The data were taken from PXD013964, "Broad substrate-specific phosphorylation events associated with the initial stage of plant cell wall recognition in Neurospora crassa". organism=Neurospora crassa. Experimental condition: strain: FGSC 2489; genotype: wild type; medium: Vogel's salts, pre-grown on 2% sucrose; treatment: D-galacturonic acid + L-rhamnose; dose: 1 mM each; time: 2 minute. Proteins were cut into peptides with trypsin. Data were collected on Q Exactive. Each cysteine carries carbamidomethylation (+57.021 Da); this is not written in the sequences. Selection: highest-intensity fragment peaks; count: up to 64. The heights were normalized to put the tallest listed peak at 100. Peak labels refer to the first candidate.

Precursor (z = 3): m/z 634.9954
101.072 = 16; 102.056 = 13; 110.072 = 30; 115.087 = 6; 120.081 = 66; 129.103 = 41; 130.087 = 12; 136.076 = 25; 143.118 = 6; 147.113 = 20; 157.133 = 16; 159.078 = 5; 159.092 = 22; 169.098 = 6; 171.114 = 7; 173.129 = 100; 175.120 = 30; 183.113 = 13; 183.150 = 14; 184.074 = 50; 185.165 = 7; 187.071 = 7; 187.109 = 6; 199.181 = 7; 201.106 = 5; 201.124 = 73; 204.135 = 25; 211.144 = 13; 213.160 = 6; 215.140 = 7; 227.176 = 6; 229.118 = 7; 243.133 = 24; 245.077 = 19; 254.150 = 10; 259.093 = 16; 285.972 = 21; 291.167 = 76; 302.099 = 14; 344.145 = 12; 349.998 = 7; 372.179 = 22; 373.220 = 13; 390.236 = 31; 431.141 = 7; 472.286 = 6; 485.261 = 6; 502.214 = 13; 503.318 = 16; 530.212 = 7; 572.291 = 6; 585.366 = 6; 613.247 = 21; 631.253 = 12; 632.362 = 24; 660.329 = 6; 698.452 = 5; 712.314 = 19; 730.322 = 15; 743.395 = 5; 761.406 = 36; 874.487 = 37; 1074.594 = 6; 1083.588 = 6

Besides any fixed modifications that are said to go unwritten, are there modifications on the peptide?
The answer is no.

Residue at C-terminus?
K, lysine.

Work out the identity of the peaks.
102.056	immonium E
129.103	y1-H2O
130.087	y1-NH3
147.113	y1
159.078	internal GE-CO
173.129	a2
183.113	b2-H2O
185.165	internal LV-CO
187.071	internal GE
187.109	y2-NH3
199.181	internal LL-CO
201.124	b2
204.135	y2
213.160	internal LV
215.140	internal LE-CO
227.176	internal LL
229.118	internal EV
243.133	internal LE
245.077	internal ED
259.093	internal EE
291.167	y3
302.099	internal GED
344.145	internal DEV
372.179	internal LEE
390.236	y4
431.141	internal GEDE
485.261	internal LLEE
502.214	b5
503.318	y5
613.247	b6-H2O
631.253	b6
632.362	y6
712.314	b7-H2O
730.322	b7
743.395	y7-H2O
761.406	y7
874.487	y8
1074.594	y10

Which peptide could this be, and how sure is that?
TVGEDEVVSLLEELVSGK
Match confidence: 0.90
Not ruled out: -

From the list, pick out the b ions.
b2, b5, b6 and b7.

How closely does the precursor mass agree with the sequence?
Error in ppm: -10.0 (calculated m/z 635.0017).